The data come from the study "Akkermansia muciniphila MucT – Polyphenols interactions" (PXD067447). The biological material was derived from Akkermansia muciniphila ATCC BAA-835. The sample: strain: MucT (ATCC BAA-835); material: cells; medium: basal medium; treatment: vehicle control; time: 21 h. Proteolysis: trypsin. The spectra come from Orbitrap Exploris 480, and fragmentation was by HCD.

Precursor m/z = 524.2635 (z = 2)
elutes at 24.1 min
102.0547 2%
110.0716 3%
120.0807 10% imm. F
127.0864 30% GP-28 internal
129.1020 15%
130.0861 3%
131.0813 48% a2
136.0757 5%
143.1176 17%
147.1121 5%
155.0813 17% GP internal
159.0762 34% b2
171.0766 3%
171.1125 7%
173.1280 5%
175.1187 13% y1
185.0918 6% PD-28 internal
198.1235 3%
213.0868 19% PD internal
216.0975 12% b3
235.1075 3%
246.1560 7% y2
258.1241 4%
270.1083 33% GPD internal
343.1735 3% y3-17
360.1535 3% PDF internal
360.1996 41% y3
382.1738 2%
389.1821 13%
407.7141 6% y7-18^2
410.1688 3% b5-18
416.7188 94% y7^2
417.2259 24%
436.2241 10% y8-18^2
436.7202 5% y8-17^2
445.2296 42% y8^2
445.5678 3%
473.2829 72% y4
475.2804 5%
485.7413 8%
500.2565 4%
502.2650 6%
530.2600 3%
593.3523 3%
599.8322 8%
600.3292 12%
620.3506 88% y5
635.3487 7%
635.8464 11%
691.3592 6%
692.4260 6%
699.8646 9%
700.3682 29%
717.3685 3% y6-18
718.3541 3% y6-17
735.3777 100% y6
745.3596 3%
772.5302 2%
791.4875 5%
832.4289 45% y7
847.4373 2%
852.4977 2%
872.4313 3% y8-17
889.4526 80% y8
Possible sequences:
- SAGPDFLNAR, 0.99
Modified residues: none; Chemical formula: C45H70N14O15; Theoretical neutral mass: 1046.5145 Da; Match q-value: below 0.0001; Organism: Akkermansia muciniphila; Neutral mass: 1046.512 Da